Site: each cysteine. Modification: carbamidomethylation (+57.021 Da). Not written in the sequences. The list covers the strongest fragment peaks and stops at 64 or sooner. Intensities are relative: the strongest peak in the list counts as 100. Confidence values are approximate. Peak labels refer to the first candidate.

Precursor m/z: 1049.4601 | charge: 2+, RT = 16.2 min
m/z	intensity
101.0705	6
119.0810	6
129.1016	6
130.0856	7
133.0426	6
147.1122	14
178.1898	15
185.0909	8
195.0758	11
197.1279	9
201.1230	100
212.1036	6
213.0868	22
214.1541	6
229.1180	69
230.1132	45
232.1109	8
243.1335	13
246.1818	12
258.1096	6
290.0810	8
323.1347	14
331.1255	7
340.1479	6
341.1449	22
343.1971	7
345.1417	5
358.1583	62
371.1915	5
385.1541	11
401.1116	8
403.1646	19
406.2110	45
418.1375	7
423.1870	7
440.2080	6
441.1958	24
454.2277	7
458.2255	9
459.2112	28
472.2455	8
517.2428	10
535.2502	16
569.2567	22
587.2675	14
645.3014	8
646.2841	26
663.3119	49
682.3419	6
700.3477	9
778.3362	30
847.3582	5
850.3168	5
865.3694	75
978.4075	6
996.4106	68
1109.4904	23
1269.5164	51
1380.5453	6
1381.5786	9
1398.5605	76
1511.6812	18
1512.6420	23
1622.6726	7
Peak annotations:
* 147.1122 = y1
* 246.1818 = y2
* 406.2110 = y3
* 535.2502 = y4
* 663.3119 = y5
* 778.3362 = y6
* 865.3694 = y7
* 996.4106 = y8
* 1109.4904 = y9
* 1269.5164 = y10
* 1398.5605 = y11
* 229.1180 = b2
* 358.1583 = b3
* 459.2112 = b4
* 587.2675 = b5
* 700.3477 = b6
* 129.1016 = y1-H2O
* 130.0856 = y1-NH3
* 517.2428 = y4-H2O
* 645.3014 = y5-H2O
* 646.2841 = y5-NH3
* 847.3582 = y7-H2O
* 978.4075 = y8-H2O
* 1380.5453 = y11-H2O
* 1622.6726 = y13-NH3
* 340.1479 = b3-H2O
* 441.1958 = b4-H2O
* 569.2567 = b5-H2O
* 682.3419 = b6-H2O
* 201.1230 = a2
* 212.1036 = internal TQ-H2O
* 230.1132 = internal TQ
* 243.1335 = internal LE
* 258.1096 = internal QE
* 290.0810 = internal EC
* 331.1255 = internal SDQ
* 343.1971 = internal TQI
* 371.1915 = internal QIE
* 385.1541 = internal IEC-H2O
* 403.1646 = internal IEC
* 418.1375 = internal QEC
* 101.0705 = imm(Q)
* 133.0426 = imm(C(cam))
Candidates: {"DLETQIECLMSDQECVK": "almost certain"}
Mods: only the fixed ones | Calculated mass: 2096.9064 Da | Precursor error: -0.4 ppm | Backbone bonds with an ion: 15 of 16 | Order taken from the database: D1-L2

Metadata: Digestion: trypsin. MS used: Orbitrap Fusion Lumos.